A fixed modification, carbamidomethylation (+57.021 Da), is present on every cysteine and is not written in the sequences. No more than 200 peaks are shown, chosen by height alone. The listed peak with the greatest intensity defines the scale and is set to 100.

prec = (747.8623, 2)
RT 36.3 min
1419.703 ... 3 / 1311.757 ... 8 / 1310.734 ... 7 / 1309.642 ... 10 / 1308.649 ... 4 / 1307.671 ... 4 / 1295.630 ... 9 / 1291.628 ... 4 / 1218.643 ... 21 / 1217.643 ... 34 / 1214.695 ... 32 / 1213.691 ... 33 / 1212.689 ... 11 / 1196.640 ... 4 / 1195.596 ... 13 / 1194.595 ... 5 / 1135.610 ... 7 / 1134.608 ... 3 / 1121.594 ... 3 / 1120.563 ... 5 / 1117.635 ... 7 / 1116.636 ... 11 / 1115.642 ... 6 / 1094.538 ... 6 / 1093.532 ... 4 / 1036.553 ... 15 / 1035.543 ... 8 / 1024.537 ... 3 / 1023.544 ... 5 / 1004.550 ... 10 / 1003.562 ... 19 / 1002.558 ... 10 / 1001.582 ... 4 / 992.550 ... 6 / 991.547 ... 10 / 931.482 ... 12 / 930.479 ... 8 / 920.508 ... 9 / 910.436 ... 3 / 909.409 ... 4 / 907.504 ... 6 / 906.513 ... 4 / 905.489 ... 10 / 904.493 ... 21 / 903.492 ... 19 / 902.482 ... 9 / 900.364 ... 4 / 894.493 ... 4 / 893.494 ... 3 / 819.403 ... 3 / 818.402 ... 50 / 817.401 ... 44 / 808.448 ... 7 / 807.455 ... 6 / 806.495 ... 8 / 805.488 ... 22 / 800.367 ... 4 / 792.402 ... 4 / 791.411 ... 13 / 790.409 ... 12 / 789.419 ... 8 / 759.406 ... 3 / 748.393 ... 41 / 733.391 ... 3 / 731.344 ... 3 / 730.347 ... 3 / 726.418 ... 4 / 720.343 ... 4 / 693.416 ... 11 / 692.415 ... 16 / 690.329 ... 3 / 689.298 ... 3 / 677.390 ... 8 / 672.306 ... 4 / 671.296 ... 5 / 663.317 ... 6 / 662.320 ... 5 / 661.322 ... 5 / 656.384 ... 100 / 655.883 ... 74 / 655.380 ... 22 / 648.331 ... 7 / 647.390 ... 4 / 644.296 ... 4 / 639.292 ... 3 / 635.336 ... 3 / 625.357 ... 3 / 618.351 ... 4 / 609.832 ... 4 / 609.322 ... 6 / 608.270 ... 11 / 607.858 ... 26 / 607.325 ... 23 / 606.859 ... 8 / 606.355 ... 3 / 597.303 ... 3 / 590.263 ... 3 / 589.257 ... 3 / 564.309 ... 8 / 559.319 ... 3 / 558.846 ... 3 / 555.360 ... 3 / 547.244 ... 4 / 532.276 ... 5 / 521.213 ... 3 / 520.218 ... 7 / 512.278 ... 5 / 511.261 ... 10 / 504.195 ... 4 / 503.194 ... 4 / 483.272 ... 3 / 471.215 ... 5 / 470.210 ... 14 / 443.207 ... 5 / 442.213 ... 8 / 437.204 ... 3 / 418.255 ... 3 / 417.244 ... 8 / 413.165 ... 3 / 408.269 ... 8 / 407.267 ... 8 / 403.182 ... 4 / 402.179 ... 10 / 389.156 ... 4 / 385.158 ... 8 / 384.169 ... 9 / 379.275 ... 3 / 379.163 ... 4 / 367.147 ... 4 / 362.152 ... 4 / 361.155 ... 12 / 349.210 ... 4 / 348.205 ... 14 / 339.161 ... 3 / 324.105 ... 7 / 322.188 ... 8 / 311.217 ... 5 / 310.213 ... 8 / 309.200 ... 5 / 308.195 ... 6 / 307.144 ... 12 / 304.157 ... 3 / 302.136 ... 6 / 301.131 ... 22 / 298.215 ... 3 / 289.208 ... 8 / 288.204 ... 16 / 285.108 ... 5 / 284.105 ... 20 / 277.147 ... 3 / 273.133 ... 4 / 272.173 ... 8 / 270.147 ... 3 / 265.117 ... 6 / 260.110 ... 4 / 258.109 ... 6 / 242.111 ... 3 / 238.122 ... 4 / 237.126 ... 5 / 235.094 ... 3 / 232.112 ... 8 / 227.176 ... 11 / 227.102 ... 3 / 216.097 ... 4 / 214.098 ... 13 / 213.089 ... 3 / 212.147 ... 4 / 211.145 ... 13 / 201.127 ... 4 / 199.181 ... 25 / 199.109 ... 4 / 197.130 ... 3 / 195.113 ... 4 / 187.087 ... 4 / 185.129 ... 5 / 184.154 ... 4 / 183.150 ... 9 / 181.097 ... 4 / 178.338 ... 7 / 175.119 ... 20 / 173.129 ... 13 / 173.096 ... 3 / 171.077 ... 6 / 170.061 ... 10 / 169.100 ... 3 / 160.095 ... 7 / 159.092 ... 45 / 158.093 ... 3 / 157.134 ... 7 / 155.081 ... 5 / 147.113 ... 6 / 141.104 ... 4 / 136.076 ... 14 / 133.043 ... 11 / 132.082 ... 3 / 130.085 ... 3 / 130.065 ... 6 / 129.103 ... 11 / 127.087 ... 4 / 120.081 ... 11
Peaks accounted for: 129.103 = y1-H2O; 130.085 = y1-NH3; 133.043 = imm. C(cam); 136.076 = imm. Y; 147.113 = y1; 159.092 = imm. W; 160.095 = imm. W iso1; 273.133 = a2; 284.105 = b2-NH3; 285.108 = b2-NH3 iso1; 301.131 = b2; 302.136 = b2 iso1; 307.144 = y2; 384.169 = b3-H2O; 385.158 = b3-NH3; 402.179 = b3; 403.182 = b3 iso1; 470.210 = y3; 471.215 = y3 iso1; 589.257 = y4-H2O; 720.343 = y5; 800.367 = y6-NH3; 817.401 = y6; 930.479 = y7; 1093.532 = y8; 1194.595 = y9; 1291.628 = y10-NH3; 1308.649 = y10
Peptide call: WNTYIPLHYCK
How sure: 0.99
Modified residues: only the fixed ones
Elemental formula: C71H99N17O17S
Theoretical neutral mass: 1493.7126 Da
Error: -1.7 ppm
Explained intensity: 16%
Bonds covered: 9 of 10
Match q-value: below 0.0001
Source protein: Starch-binding domain-containing protein 1 (Stbd1, Q8C7E7)
Order not fixed by the main ion series: L7-H8

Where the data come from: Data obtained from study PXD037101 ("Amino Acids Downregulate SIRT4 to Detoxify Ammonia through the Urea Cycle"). Organism of origin: Mus musculus. Conditions of this sample: material: liver; extract: carbamyl-lysine peptide immunoenrichment. Digest: trypsin. MS2 spectra: HCD, acquired on Orbitrap Fusion Lumos.